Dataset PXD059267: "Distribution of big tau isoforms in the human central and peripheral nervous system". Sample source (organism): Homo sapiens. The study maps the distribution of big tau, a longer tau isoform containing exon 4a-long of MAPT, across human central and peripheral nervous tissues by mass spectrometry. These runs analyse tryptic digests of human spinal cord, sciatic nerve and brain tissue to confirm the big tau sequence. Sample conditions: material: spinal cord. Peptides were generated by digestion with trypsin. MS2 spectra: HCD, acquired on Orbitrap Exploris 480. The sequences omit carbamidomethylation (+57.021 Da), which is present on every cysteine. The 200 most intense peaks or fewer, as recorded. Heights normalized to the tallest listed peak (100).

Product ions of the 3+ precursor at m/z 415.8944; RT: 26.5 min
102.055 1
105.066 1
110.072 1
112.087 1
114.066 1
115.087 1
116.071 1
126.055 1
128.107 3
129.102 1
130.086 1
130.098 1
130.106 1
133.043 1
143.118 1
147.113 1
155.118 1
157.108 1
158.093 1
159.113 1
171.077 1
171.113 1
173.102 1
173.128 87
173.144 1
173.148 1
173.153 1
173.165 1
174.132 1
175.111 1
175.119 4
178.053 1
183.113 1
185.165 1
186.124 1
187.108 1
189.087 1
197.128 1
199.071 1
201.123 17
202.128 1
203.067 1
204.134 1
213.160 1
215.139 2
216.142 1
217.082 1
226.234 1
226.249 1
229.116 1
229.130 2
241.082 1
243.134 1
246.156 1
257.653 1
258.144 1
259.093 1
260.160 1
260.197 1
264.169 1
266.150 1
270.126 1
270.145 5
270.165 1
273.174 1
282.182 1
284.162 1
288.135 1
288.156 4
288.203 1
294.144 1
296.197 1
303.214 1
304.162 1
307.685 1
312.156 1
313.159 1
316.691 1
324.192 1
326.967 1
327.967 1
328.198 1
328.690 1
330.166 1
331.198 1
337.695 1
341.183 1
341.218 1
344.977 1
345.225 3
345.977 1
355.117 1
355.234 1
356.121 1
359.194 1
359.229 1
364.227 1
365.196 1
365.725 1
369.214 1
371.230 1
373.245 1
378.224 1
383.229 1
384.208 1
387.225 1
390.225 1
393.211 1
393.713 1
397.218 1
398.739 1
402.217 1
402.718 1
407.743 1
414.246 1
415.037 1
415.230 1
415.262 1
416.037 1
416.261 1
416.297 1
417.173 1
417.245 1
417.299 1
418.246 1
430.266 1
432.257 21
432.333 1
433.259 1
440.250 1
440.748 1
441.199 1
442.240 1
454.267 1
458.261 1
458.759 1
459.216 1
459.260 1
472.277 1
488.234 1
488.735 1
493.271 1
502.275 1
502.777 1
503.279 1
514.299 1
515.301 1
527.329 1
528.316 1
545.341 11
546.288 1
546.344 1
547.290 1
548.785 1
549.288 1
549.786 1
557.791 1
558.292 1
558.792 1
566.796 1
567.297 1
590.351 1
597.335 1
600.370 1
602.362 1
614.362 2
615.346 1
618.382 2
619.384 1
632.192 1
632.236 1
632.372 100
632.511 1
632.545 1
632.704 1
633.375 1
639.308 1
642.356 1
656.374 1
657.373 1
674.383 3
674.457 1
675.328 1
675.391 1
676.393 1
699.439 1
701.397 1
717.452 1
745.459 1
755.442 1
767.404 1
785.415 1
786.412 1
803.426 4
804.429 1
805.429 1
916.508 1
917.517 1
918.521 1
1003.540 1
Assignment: SLEIEEKINK[Carbamyl]
Posterior probability: 30%
Could also be: SLEIEEK[Carbamyl]INK (confidence 10%)
Marked peaks under the best match:
102.055,imm E
173.128,a2
183.113,b2-18
201.123,b2
202.128,b2+i
215.139,internal LE-28
216.142,internal LE-28+i
241.082,internal EE-18
243.134,internal LE
258.144,internal EK
259.093,internal EE
273.174,y4^2
304.162,y2
312.156,b3-18
313.159,b3-18+i
328.690,y5-18^2
330.166,b3
337.695,y5^2
371.230,internal EKI
393.211,y6-18^2
393.713,y6-18^2+i
402.217,y6^2
402.718,y6^2+i
458.759,y7^2
459.260,y7^2+i
527.329,y4-18
528.316,y4-17
545.341,y4
546.344,y4+i
656.374,y5-18
657.373,y5-18+i
674.383,y5
675.391,y5+i
676.393,y5+2i
785.415,y6-18
786.412,y6-18+i
803.426,y6
804.429,y6+i
805.429,y6+2i
916.508,y7
917.517,y7+i
918.521,y7+2i